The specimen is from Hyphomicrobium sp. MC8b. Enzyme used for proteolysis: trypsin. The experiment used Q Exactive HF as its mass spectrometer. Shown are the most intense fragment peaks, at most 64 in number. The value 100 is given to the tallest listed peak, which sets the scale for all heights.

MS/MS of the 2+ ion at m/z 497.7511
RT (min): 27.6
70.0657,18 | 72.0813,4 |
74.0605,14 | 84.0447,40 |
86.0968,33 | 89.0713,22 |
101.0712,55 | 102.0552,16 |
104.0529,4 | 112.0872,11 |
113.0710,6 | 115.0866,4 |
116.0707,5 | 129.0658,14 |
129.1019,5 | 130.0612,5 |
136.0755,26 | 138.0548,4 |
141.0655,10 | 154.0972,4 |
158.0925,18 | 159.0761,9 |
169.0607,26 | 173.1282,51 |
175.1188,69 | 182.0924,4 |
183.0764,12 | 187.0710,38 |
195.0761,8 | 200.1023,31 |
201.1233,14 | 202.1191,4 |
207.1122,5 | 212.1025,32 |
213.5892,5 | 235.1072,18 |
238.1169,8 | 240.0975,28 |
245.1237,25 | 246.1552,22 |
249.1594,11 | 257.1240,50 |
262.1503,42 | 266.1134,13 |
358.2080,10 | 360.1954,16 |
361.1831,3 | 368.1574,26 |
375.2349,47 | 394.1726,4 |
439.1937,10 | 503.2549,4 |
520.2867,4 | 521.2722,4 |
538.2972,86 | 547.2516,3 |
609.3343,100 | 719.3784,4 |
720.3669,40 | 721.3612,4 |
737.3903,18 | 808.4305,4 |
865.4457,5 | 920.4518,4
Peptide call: EGAQAYLSR (high, 99%)
PTMs: none
Calculated mass: 993.4880 Da
Mass error: -0.3 ppm
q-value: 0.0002
Protein: K(+)-insensitive pyrophosphate-energized proton pump (hppA, N0B5S4)
Observed mass: 993.488 Da
Order not fixed by the main ion series: none
Identified fragments: 609.3343 y5 | 538.2972 y4 | 175.1188 y1 | 101.0712 immonium Q | 173.1282 int LS-CO | 257.1240 int GAQ | 375.2349 y3 | 262.1503 y2 | 84.0447 immonium E-H2O | 720.3669 y6-NH3 | 187.0710 b2 | 86.0968 immonium L/I | 200.1023 int AQ | 240.0975 b3-H2O | 136.0755 immonium Y | 169.0607 b2-H2O | 368.1574 b4-H2O | 245.1237 y2-NH3 | 737.3903 y6 | 158.0925 y1-NH3 | 235.1072 int AY | 360.1954 y6-H2O^2 | 102.0552 a1 | 201.1233 int LS | 129.0658 int GA | 112.0872 immonium R-NH3 | 439.1937 b5-H2O | 358.2080 y3-NH3 | 159.0761 a2 | 207.1122 int AY-CO | 865.4457 y8 | 520.2867 y4-H2O | 808.4305 y7 | 719.3784 y6-H2O | 521.2722 y4-NH3